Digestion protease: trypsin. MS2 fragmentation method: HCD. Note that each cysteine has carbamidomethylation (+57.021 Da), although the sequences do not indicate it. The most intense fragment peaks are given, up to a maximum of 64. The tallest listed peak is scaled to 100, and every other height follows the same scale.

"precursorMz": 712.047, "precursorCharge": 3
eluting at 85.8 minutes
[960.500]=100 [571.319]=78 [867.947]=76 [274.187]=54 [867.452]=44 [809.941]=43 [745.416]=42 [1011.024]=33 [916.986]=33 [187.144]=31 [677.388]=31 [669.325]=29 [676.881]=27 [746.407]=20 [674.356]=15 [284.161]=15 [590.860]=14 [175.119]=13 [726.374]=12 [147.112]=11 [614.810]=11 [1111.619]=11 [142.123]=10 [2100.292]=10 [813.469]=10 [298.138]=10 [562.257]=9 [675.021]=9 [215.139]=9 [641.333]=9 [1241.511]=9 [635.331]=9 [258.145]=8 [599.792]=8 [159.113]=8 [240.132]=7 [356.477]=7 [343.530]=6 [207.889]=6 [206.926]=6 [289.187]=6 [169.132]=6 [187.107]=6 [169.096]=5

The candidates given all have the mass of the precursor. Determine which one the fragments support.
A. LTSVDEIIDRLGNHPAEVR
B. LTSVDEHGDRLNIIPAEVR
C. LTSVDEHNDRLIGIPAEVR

Which one? B, LTSVDEHGDRLNIIPAEVR.

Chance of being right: 0.99
Matched peaks: 175.12 (y1) | 274.19 (y2) | 571.32 (y5) | 590.86 (y10^2+) | 676.88 (y12^2+) | 745.42 (y13^2+) | 809.94 (y14^2+) | 867.45 (y15^2+) | 916.99 (y16^2+) | 960.50 (y17^2+) | 1011.02 (y18^2+) | 674.36 (y18^3+) | 215.14 (b2) | 669.33 (b12^2+) | 284.16 (b3-18) | 187.14 (a2) | 159.11 (SV-28 internal) | 169.10 (PA internal) | 187.11 (SV internal) | 298.14 (PAE internal) | 677.39 (y12^2+ isotope) | 867.95 (y15^2+ isotope)